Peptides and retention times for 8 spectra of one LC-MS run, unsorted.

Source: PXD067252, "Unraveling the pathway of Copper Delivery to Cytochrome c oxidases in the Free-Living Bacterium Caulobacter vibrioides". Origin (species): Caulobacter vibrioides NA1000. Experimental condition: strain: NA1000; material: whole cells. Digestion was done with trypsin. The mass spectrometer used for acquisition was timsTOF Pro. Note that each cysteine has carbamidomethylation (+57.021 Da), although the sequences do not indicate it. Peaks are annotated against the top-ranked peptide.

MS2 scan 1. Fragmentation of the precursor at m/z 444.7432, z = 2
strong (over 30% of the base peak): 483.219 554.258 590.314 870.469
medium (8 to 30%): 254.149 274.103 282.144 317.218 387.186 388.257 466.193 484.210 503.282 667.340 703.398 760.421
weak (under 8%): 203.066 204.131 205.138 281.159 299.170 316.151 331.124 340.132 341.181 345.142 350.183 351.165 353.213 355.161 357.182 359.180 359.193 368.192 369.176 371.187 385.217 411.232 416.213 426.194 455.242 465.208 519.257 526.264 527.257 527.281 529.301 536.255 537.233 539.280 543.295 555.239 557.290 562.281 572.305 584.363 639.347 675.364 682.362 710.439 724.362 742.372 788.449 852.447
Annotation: 204.13 y2 +GK, 317.22 y3 +L, 388.26 y4 +A, 503.28 y5 +D, 590.31 y6 +S, 703.40 y7 +I, 760.42 y8 +G, 299.17 b3 +QGI, 742.37 b8, 572.31 y6-18, 281.16 b3-18, 282.14 b3-17, 368.19 b4-18, 369.18 b4-17, 483.22 b5-18, 554.26 b6-18, 555.24 b6-17, 667.34 b7-18, 724.36 b8-18, 203.07 int SD, 274.10 int SDA, 316.15 int ISD, 387.19 int ISDA
Candidate: QGISDALGK, firm, 99%
Eluted at 24.0 min

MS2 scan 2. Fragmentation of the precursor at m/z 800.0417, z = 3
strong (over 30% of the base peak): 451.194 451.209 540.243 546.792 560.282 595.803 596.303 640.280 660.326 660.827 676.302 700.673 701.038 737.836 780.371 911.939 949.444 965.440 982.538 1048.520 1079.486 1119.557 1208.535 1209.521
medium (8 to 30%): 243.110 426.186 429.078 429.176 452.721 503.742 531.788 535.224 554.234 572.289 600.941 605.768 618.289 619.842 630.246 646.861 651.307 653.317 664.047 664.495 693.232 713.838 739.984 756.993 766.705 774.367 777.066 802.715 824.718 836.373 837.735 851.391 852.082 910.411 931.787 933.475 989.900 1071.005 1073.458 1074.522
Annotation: 451.19 y3 +M[+15.9949]ER, 651.31 y5 +SL, 780.37 y6 +E, 851.39 y7 +A, 965.44 y9 +GG, 1079.49 y11 +GG, 540.24 y11^2, 1208.54 y12 +E, 640.28 y13^2 +A, 836.37 b7, 949.44 b8 +L, 1048.52 b9 +V, 1119.56 b10 +A, 560.28 b10^2, 595.80 b11^2 +A, 660.33 b12^2 +E, 774.37 b16^2, 535.22 b5-18, 243.11 int GGGA, 596.30 b11^2 13C, 660.83 b12^2 13C
Candidate: EHTGQPWLVAAEGGGGAESLM[+15.9949]ER, firm, 99%
Eluted at 35.4 min

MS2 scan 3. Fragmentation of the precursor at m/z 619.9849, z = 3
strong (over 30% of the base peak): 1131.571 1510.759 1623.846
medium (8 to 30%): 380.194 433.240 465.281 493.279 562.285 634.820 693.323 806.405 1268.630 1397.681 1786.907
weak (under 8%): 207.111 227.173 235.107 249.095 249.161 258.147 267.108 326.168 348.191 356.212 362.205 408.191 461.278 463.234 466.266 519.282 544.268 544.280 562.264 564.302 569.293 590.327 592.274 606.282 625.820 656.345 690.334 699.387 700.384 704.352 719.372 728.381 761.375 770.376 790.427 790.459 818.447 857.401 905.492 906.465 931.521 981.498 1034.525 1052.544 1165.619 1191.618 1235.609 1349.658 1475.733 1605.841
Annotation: 362.21 y3 +SQK, 433.24 y4 +A, 562.29 y5 +E, 693.32 y6 +M, 806.41 y7 +L, 1034.53 y9 +EV, 1131.57 y10 +P, 1268.63 y11 +H, 634.82 y11^2, 1397.68 y12 +E, 1510.76 y13 +L, 1623.85 y14 +L, 1786.91 y15 +Y, 235.11 b2 +AY, 348.19 b3 +L, 461.28 b4 +L, 590.33 b5 +E, 1052.54 b9, 1165.62 b10 +L, 258.15 y2-17, 544.27 y5-18, 625.82 y11-18^2, 690.33 y12-18^2, 1605.84 y14-18, 704.35 b12-18^2, 207.11 a2, 267.11 int EH, 380.19 int LEH, 463.23 int HPEV, 493.28 int LLEH, 519.28 int YLLE
Candidate: AYLLEHPEVLMEASQK, firm, 99%
Eluted at 37.4 min

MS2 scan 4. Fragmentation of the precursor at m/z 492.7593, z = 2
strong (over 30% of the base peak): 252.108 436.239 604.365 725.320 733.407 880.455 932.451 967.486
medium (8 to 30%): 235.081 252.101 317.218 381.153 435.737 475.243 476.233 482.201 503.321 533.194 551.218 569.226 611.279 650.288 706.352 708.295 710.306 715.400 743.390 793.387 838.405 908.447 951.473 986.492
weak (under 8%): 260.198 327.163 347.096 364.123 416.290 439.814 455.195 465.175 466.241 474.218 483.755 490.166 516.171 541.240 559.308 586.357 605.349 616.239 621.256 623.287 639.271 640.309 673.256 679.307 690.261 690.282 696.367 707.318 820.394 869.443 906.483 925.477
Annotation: 260.20 y2 +LK, 317.22 y3 +G, 416.29 y4 +V, 503.32 y5 +S, 604.37 y6 +T, 733.41 y7 +E, 435.74 y8^2 +H, 252.11 b2 +NH, 381.15 b3 +E, 482.20 b4 +T, 569.23 b5 +S, 725.32 b7 +VG, 838.41 b8 +L, 586.36 y6-18, 715.40 y7-18, 235.08 b2-17, 364.12 b3-17, 465.18 b4-17, 551.22 b5-18, 650.29 b6-18, 707.32 b7-18, 708.30 b7-17, 820.39 b8-18, 483.76 precursor-18^2
Candidate: NHETSVGLK, firm, 99%
Eluted at 14.4 min

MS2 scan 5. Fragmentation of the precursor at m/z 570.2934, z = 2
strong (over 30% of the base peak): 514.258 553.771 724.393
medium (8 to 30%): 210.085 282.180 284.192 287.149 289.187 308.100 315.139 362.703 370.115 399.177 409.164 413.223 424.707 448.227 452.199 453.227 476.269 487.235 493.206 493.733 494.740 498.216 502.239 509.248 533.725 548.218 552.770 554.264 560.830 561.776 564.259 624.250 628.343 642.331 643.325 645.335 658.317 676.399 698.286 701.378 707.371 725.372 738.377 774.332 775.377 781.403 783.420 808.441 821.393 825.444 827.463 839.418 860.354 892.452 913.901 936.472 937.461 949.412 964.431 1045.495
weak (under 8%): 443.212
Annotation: 443.21 y3 +HMR, 514.26 y4 +A, 724.39 y6 +PL, 362.70 y6^2, 825.44 y7 +T, 413.22 y7^2, 315.14 b2 +WQ, 707.37 y6-17, 936.47 y8-17, 287.15 a2, 561.78 precursor-17^2, 282.18 int PLA, 453.23 int LAHM
Candidate: WQTPLAHMR, firm, 99%
Eluted at 29.9 min

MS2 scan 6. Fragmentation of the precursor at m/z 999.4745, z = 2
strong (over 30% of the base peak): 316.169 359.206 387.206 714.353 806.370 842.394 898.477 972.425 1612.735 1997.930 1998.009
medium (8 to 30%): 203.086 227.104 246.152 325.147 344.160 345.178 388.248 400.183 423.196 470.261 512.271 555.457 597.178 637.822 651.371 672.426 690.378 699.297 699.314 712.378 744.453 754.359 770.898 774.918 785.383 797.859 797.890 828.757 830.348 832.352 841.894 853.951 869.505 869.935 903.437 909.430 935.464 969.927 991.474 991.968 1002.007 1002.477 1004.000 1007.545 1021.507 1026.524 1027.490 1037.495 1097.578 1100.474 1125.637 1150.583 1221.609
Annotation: 423.20 y3 +EM[+15.9949]K, 699.30 y5 +FE, 830.35 y6 +M, 972.43 y8 +AA, 1100.47 y9 +Q, 806.37 y14^2, 841.89 y15^2 +A, 203.09 b2 +AM, 316.17 b3 +L, 387.21 b4 +A, 714.35 b7 +PTE, 785.38 b8 +A, 898.48 b9 +L, 1026.52 b10 +Q, 1097.58 b11 +A, 797.86 y14-17^2, 1150.58 b12-18, 512.27 int PTEAL, 842.39 y15^2 13C
Candidate: AMLAPTEALQAAMFEEM[+15.9949]K, firm, 99%
Eluted at 44.0 min

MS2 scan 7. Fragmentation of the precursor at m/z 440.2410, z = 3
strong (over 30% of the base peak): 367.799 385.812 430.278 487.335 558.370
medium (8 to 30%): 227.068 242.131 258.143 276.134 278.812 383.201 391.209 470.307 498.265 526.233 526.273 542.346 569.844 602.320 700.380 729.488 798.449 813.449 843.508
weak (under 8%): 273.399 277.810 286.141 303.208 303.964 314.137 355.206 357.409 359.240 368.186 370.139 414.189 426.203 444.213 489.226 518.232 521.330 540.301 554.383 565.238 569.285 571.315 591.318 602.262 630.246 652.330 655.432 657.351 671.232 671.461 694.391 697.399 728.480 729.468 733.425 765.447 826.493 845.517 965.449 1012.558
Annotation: 303.21 y2 +RK, 487.34 y4 +AL, 558.37 y5 +A, 671.46 y6 +L, 728.48 y7 +G, 843.51 y8 +D, 470.31 y4-17, 826.49 y8-17, 1012.56 y10-17, 630.25 b7-18, 276.13 int AFG, 286.14 int DGL
Candidate: AAFGEDGLAALRK, firm, 99%
Eluted at 32.0 min

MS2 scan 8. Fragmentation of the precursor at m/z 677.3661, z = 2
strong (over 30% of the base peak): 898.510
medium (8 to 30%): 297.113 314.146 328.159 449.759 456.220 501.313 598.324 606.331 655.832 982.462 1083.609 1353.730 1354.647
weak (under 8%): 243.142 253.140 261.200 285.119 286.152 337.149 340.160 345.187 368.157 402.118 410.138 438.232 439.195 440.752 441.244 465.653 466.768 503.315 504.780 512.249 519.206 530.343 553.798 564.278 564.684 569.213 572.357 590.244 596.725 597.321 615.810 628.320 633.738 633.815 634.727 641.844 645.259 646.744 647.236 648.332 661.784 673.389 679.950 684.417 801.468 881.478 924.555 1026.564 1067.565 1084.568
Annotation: 501.31 y4, 572.36 y5 +A, 673.39 y6 +T, 801.47 y7 +Q, 898.51 y8 +P, 449.76 y8^2, 1026.56 y9 +Q, 1083.61 y10 +G, 606.33 y11^2 +Q, 641.84 y12^2 +A, 328.16 b4, 456.22 b5 +Q, 881.48 y8-17, 440.75 y8-18^2, 441.24 y8-17^2, 504.78 y9-18^2, 597.32 y11-18^2, 439.20 b5-17, 243.14 a3, 1353.73 precursor, 314.15 int QGQ, 512.25 int PQTAN
Candidate: AAQGQPQTANIVR, firm, 99%
Eluted at 20.8 min